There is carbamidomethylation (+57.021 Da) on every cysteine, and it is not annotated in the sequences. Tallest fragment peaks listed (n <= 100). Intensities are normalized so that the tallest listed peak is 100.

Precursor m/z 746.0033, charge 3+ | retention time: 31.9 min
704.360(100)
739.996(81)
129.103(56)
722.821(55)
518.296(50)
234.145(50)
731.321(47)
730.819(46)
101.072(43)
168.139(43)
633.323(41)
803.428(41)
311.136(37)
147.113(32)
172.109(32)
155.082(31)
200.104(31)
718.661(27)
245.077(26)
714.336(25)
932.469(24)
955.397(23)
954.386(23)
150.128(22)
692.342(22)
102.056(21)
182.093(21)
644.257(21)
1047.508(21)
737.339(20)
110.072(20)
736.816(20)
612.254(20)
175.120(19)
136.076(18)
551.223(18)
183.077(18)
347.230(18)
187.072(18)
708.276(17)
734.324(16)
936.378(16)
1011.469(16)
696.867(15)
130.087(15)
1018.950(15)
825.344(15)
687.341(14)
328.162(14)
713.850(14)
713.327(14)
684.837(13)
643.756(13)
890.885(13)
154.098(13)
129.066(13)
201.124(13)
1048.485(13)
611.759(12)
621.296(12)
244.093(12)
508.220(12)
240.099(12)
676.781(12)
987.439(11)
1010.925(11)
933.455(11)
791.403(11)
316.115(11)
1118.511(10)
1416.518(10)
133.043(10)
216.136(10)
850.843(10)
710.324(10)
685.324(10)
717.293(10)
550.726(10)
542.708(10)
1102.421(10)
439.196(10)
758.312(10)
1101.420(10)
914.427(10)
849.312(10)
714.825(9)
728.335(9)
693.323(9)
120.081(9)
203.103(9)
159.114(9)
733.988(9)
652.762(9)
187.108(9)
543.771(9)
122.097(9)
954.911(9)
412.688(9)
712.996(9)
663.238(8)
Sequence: QAQQDRDEM(ox)ADEVAN(deam)GNLSK
Estimated confidence: very strong, 99%
Close rivals: none
Elemental formula: C87H142N28O39S | Precursor mass error: +7.6 ppm | Share of listed intensity explained: 57% | Backbone bonds with an ion: 12 of 19 | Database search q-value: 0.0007 | Organism: Homo sapiens | Measured neutral mass: 2234.988 Da
What each peak is:
- 147.11: y(1)
- 234.15: y(2)
- 347.23: y(3)
- 518.30: y(5)
- 633.32: y(6)
- 704.36: y(7)
- 803.43: y(8)
- 932.47: y(9)
- 1047.51: y(10)
- 890.89: y(16)++
- 954.91: y(17)++
- 1018.95: y(18)++
- 200.10: b(2)
- 328.16: b(3)
- 652.76: b(11)++
- 717.29: b(12)++
- 129.10: y(1)-H2O
- 130.09: y(1)-NH3
- 216.14: y(2)-H2O
- 687.34: y(7)-NH3
- 182.09: b(2)-H2O
- 183.08: b(2)-NH3
- 311.14: b(3)-NH3
- 439.20: b(4)-NH3
- 710.32: b(6)-NH3
- 825.34: b(7)-NH3
- 412.69: b(7)-H2O++
- 954.39: b(8)-NH3
- 1101.42: b(9)-NH3
- 550.73: b(9)-H2O++
- 551.22: b(9)-NH3++
- 643.76: b(11)-H2O++
- 644.26: b(11)-NH3++
- 708.28: b(12)-H2O++
- 758.31: b(13)-NH3++
- 850.84: b(15)-H2O++
- 936.38: b(17)-H2O++
- 101.07: a(1)
- 172.11: a(2)
- 740.00: prec-H2O+++
- 187.07: AD internal
- 201.12: LS internal
- 244.09: QD internal
- 245.08: DE internal
- 316.12: ADE internal
- 102.06: E immonium
- 955.40: b(8)-NH3 isotope
- 1102.42: b(9)-NH3 isotope

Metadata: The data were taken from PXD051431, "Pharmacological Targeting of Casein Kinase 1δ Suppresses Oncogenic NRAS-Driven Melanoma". Organism of origin: Homo sapiens. Conditions of this sample: strain: SK-MEL-103; material: cells; treatment: bait: FLAG-S-NRAS Q61R; extract: tandem affinity purification (anti-FLAG then S-protein). Protein cleavage by trypsin. Mass spectrometer: Q Exactive. Fragmentation method: HCD.